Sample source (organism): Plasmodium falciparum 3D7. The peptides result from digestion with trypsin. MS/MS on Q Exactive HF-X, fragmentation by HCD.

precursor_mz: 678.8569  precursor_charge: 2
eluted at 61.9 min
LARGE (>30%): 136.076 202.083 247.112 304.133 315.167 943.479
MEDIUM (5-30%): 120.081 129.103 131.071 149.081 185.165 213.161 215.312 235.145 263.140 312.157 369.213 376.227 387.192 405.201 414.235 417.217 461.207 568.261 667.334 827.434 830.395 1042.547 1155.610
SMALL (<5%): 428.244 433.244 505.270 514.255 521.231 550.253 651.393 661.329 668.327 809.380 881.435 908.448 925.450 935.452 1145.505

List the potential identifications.
1) SNIVLYVYEEK	confident, 99%

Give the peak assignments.
405.201 [y3 +EEK], 568.261 [y4 +Y], 667.334 [y5 +V], 830.395 [y6 +Y], 943.479 [y7 +L], 1042.547 [y8 +V], 202.083 [b2 +SN], 315.167 [b3 +I], 414.235 [b4 +V], 129.103 [y1-18], 387.192 [y3-18], 550.253 [y4-18], 185.165 [int IV-28], 213.161 [int IV], 235.145 [int YV-28], 263.140 [int YV], 376.227 [int VLY], 136.076 [imm Y]

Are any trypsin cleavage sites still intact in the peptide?
None were missed.